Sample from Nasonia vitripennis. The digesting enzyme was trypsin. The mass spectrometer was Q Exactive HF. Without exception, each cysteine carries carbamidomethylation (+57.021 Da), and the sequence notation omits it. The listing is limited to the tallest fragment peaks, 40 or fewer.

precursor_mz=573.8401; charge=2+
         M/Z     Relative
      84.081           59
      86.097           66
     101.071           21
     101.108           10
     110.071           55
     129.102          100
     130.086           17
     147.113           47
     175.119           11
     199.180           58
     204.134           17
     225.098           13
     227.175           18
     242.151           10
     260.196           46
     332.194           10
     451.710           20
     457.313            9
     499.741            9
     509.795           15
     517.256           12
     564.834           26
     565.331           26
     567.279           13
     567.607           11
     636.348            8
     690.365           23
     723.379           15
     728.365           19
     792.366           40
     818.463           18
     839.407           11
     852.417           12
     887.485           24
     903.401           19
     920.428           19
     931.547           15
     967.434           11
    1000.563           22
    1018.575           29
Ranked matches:
1) KSLKTEAELK - near certain, 99%
Modified residues: none
Chemical formula: C50H91N13O17
Calculated mass: 1145.6656 Da
Explained intensity: 56%
Species: Nasonia vitripennis
Order not fixed by the main ion series: T5-E8
Fragment ions:
| m/z | ion |
|---|---|
| 147.113 | y(1) |
| 260.196 | y(2) |
| 690.365 | y(6) |
| 818.463 | y(7) |
| 931.547 | y(8) |
| 1018.575 | y(9) |
| 509.795 | y(9)++ |
| 457.313 | b(4) |
| 887.485 | b(8) |
| 1000.563 | b(9) |
| 129.102 | y(1)-H2O |
| 130.086 | y(1)-NH3 |
| 101.108 | a(1) |
| 564.834 | prec-H2O++ |
| 565.331 | prec-NH3++ |
| 84.081 | imm(K-NH3) |
| 86.097 | imm(L/I) |